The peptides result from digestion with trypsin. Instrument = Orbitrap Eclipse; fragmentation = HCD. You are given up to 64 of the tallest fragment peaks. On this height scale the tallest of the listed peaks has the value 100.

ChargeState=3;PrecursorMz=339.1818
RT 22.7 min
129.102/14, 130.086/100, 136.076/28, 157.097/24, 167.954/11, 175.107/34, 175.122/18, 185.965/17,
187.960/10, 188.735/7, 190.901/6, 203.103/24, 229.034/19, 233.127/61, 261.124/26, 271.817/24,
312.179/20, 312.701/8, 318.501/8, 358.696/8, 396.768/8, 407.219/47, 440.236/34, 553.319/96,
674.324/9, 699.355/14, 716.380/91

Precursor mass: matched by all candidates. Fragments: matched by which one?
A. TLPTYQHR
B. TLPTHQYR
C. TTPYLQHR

C
Matched b and y fragment ions: 3 for A, 1 for B and 8 for C.

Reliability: very high, 99%
What each peak is:
mz,ion
175.122,y1
312.179,y2
440.236,y3
553.319,y4
716.380,y5
358.696,y5²⁺
407.219,y6²⁺
271.817,y6³⁺
203.103,b2
699.355,y5-NH3
175.107,a2
233.127,internal PY-CO
261.124,internal PY
136.076,Imm-Y